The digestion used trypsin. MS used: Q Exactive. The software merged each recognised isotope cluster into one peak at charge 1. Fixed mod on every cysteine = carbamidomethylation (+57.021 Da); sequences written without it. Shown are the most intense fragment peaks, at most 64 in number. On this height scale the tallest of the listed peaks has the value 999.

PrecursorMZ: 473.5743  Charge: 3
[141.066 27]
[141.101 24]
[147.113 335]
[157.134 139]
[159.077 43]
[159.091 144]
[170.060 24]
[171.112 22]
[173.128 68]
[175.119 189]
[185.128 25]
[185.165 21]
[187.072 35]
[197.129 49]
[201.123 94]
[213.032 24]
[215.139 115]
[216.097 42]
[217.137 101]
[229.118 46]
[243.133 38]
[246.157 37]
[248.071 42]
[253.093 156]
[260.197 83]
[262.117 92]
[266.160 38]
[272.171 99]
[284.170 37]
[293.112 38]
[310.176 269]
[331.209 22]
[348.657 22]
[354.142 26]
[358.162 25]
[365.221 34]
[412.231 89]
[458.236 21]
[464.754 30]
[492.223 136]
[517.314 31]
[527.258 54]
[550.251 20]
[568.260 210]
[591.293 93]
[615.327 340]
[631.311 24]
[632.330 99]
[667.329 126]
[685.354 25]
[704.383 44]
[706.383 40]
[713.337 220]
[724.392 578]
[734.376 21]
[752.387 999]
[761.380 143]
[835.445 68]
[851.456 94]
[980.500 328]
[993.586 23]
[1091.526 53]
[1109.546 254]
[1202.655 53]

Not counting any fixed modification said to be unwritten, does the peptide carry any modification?
The answer is no.

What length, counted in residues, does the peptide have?
A total of 11 residues.

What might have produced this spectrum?
MIRVDHVEEYK [firm]

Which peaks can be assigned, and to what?
147.113 is y1, 310.176 is y2, 568.260 is y4, 667.329 is y5, 201.123 is b3(2+), 615.327 is b5, 752.387 is b6, 851.456 is b7, 980.500 is b8, 1109.546 is b9, 550.251 is y4-H2O, 734.376 is b6-H2O, 1091.526 is b9-H2O, 217.137 is a2, 724.392 is a6, 229.118 is VE internal, 253.093 is DH internal, 293.112 is EY internal, 358.162 is VEE internal

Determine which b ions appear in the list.
b3, b5, b6, b7, b8 and b9.

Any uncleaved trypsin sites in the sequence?
1 skipped, after R3.